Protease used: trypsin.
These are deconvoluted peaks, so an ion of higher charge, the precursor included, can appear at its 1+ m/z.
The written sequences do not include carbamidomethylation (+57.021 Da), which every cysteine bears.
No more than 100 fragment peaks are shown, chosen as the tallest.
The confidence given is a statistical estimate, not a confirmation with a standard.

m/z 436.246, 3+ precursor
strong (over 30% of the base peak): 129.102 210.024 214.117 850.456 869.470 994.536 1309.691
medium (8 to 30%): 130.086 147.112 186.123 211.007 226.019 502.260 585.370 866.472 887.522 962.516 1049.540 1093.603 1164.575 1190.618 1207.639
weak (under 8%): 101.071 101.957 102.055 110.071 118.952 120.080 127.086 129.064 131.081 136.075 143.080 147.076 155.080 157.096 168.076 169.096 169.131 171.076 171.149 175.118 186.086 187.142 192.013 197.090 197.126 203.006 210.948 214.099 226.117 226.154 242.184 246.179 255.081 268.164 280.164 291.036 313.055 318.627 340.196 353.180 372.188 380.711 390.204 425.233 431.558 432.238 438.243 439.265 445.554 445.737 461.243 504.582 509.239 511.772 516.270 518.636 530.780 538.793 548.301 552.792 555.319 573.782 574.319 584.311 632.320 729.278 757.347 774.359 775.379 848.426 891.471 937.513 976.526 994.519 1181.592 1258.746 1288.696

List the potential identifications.
VNVGAGSHPNKVK, probability 99%

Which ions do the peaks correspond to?
y1 147.112; y2 246.179; y5 585.370; y8 866.472; y9 937.513; y10 994.536; y11 1093.603; y12 1207.639; b2 214.117; y1-H2O 129.102; y1-NH3 130.086; y8-NH3++ 425.233; y10-H2O 976.526; y11-NH3++ 538.793; y12-NH3 1190.618; b2-NH3 197.090; b4-NH3 353.180; a2 186.123; internal-GAG 186.086; internal-PNK 340.196; internal-PNKV 439.265; immonium H 110.071

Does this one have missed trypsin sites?
1 found, after K11.

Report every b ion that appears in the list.
b2.